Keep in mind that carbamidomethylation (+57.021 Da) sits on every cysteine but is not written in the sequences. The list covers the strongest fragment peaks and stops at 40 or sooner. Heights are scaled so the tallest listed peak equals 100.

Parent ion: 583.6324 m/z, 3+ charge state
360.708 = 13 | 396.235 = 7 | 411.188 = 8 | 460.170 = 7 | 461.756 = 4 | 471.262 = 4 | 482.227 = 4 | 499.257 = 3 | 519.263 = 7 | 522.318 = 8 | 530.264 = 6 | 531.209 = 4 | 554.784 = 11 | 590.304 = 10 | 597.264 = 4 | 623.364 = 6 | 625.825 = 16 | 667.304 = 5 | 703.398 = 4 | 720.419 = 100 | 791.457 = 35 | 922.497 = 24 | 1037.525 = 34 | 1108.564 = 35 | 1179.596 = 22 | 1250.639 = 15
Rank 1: AAQDIAAADMAPTHPIR, probability 0.99
Modified residues: none | Theoretical neutral mass: 1747.8676 Da | Mass error: +4.5 ppm | Share of listed intensity explained: 92% | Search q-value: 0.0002 | Protein match: 14-3-3-like protein G-BOX factor 14 lambda (GRF6, P48349) | Location: 160-176 | Taxon: Arabidopsis thaliana | Order taken from the database: A1-I5, H14-R17
Peak labels:
360.708	y6 2+
396.235	y7 2+
461.756	y8 2+
471.262	a5
482.227	b5-NH3
499.257	b5
519.263	y9 2+
522.318	y4
554.784	y10 2+
590.304	y11 2+
623.364	y5
625.825	y12 2+
703.398	y6-NH3
720.419	y6
791.457	y7
922.497	y8
1037.525	y9
1108.564	y10
1179.596	y11
1250.639	y12

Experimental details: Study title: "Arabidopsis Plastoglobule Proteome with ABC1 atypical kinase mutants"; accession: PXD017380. The sample analysed here came from Arabidopsis thaliana. Sample conditions: strain: Col-0; time: 2.5 weeks growth; medium: soil, 16 hour photoperiod. Digestion protease: trypsin. Instrument = Q Exactive.